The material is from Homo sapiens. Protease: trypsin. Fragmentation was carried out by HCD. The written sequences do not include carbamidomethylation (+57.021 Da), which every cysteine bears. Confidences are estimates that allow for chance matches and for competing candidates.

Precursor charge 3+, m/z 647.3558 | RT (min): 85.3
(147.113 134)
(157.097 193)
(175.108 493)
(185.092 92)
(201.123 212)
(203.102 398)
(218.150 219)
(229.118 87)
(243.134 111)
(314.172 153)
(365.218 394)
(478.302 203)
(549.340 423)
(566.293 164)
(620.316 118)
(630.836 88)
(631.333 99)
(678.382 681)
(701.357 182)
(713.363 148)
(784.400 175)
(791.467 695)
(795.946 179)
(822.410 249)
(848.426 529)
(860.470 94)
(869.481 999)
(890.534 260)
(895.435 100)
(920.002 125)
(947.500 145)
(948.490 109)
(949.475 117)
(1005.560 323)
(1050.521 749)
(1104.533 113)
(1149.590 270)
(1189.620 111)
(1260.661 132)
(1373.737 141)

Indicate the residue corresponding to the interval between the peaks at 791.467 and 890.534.
A residue mass of 99.068, that of valine (V), matches the observed gap of 99.067.

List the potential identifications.
TTFTRSQLDVLEALFAK, 99%

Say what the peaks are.
y15^2+ 869.481
b9 1050.521
y7 791.467
y6 678.382
a2 175.108
y5 549.340
b2 203.102
y3 365.218
y9 1005.560
b10 1149.590
y8 890.534
b7 822.410
y2 218.150
y2-NH3 201.123
y4 478.302
y14^2+ 795.946
b10-H2O^2+ 566.293
internal LEA 314.172
y1 147.113
y16^2+ 920.002
internal LE 243.134
y15-H2O^2+ 860.470
b2-H2O 185.092
internal LD 229.118

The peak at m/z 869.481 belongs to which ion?
m/z 869.481: y15^2+, the last 15 residues (FTRSQLDVLEALFAK), charge 2+.

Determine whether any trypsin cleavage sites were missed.
Yes; the enzyme missed 1, after R5.